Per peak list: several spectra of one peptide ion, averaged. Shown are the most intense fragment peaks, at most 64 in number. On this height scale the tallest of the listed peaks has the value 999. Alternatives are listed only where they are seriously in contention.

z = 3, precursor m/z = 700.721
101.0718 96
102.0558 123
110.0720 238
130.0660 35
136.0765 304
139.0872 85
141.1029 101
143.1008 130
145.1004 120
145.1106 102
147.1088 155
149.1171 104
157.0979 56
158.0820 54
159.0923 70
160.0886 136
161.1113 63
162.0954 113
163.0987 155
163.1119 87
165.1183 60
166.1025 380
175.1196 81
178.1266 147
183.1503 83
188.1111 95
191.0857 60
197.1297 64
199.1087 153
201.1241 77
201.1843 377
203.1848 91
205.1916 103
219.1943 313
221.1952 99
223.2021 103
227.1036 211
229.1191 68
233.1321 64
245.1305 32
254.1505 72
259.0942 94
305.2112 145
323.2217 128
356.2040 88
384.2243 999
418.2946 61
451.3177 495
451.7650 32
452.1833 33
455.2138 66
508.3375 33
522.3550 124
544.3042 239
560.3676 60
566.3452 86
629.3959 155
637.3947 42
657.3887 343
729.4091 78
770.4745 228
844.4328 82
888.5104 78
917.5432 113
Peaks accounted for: y1+ (451.3177), y2+ (566.3452), y3+ (729.4091), y4+ (844.4328), b2+ (544.3042), b3+ (657.3887), b4+ (770.4745), b5+ (917.5432), y3-H2O++ (356.2040), a3+ (629.3959), internal-PEID (455.2138), imm Q (101.0718), imm E (102.0558), imm Y (136.0765), cleaved tag (305.2112)
Best match: (itraq8)-E(pyro)QIIFPEIDYDK(itraq8) (confidence 99%)
Modified residues: an iTRAQ 8-plex tag on the N-terminus, cyclisation to pyroglutamate on E1 and an iTRAQ 8-plex tag on K12; Formula: C84[13C]14H150N20[15N]2O28; Calculated mass: 2099.1400 Da; Matched intensity: 30%; Organism: Escherichia coli

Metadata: Sample origin: Escherichia coli. The technique used to fragment the peptides was HCD.